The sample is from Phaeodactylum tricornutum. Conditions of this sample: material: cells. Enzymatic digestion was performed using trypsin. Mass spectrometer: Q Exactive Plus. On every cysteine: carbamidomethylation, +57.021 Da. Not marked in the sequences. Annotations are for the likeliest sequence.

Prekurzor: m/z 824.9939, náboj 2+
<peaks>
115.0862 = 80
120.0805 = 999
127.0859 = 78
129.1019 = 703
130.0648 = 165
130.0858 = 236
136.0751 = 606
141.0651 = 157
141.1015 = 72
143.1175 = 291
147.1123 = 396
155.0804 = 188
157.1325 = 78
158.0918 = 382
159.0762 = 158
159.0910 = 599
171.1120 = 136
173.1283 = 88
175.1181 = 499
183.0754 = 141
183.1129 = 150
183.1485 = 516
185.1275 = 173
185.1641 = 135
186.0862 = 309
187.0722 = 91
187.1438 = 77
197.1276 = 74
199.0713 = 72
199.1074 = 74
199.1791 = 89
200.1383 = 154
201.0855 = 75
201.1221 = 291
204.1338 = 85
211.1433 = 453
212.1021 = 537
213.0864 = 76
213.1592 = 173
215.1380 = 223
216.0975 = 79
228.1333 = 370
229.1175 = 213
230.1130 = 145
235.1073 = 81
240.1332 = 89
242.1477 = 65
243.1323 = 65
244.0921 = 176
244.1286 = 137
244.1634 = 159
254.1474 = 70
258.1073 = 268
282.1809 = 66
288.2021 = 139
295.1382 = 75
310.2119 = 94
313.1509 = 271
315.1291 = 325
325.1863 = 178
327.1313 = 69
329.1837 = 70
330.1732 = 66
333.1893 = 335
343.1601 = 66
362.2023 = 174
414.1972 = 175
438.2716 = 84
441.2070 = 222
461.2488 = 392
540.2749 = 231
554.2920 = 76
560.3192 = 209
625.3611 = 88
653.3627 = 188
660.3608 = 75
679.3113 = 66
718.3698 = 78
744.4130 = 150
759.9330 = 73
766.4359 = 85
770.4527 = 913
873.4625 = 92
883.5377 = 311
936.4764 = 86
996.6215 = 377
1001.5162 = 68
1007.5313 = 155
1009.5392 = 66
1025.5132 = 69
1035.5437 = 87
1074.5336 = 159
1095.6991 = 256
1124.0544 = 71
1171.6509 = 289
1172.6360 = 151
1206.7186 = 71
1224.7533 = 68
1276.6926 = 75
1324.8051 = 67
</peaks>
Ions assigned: 129.1019: y(1)-H2O, 130.0858: y(1)-NH3, 147.1123: y(1), 159.0910: Imm-W, 183.1485: a(2), 211.1433: b(2), 228.1333: int VGA, 295.1382: int PNT-H2O, 310.2119: int PIV, 313.1509: int PNT, 325.1863: b(3), 329.1837: int TQV, 333.1893: y(2), 438.2716: int PIVGA, 441.2070: int PNTQ, 461.2488: y(4), 540.2749: int PNTQV, 554.2920: b(5), 560.3192: y(5), 625.3611: a(6), 653.3627: b(6), 759.9330: y(14)-NH3^2, 766.4359: b(7), 770.4527: y(7), 883.5377: y(8), 996.6215: y(9), 1095.6991: y(10), 1206.7186: y(11)-NH3, 1324.8051: y(12)
Candidates, best first:
  LPNTQVLLPIVGAWK - 0.99
Modified residues: none | Elemental formula: C79H129N19O19 | Mass error: +1.2 ppm | Intensity explained: 41% | Backbone bonds with an ion: 10 of 14 | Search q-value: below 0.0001 | Source protein: Uncharacterized protein (PTTT1_LOCUS12655, A0A8J9X282) | Position in protein: 63-77 | Protein's organism: Phaeodactylum tricornutum | Order not shown by the fragments: L1-P2, T4-Q5, P9-I10, G12-A13